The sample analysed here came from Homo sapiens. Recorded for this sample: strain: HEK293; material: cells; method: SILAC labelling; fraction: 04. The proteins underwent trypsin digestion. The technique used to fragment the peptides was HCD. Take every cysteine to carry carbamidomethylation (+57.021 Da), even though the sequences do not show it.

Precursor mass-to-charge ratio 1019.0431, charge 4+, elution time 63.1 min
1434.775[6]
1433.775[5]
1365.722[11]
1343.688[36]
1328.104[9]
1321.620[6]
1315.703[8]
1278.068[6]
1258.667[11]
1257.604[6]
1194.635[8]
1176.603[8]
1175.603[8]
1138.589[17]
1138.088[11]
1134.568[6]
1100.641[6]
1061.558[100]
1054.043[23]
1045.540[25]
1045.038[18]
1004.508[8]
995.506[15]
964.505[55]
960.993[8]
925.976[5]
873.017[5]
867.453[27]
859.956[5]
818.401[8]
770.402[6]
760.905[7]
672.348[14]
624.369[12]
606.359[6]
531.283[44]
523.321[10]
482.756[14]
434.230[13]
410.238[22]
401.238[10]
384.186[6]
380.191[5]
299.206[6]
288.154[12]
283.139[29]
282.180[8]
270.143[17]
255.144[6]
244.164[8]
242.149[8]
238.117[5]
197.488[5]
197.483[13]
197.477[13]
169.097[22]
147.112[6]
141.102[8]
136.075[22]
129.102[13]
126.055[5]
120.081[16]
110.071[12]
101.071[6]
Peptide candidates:
- IRKPSLLYEGFESPTMASVPALQLTPANPPPPEVSNPK: 0.90
Mods: none
Chemical formula: C185H294N46O55S
Explained intensity: 83%
Cleavages seen: 18 of 37
Species: Homo sapiens
Neutral mass: 4072.143 Da
Order not fixed by the main ion series: I1-E9, G10-E12, P14-T15, M16-A17, P20-A21, L24-T25, P26-A27, P32-N36
Fragment ions: y(1) (147.11); y(2) (244.16); y(7) (770.40); y(8) (867.45); y(8)++ (434.23); y(9) (964.51); y(9)++ (482.76); y(10) (1061.56); y(10)++ (531.28); y(11) (1175.60); y(13) (1343.69); y(13)++ (672.35); b(9) (1100.64); b(12) (1433.78); b(13)++ (760.91); b(15)++ (859.96); b(17)++ (960.99); b(18)++ (1004.51); b(19)++ (1054.04); b(21)++ (1138.09); b(22)++ (1194.64); b(23)++ (1258.67); b(25)++ (1365.72); y(1)-H2O (129.10); b(18)-H2O++ (995.51); b(19)-H2O++ (1045.04); internal PA-CO (141.10); internal PA (169.10); internal LQ (242.15); internal TPA (270.14); internal PAL (282.18); internal PAN (283.14); internal PANP (380.19); internal TPAN (384.19); internal PALQ (410.24); internal PALQL (523.32); internal PALQLT (624.37); imm. Q (101.07); imm. F (120.08); imm. Y (136.08); b(19)-H2O++ iso1 (1045.54); b(21)++ iso1 (1138.59); y(11) iso1 (1176.60); b(12) iso1 (1434.78)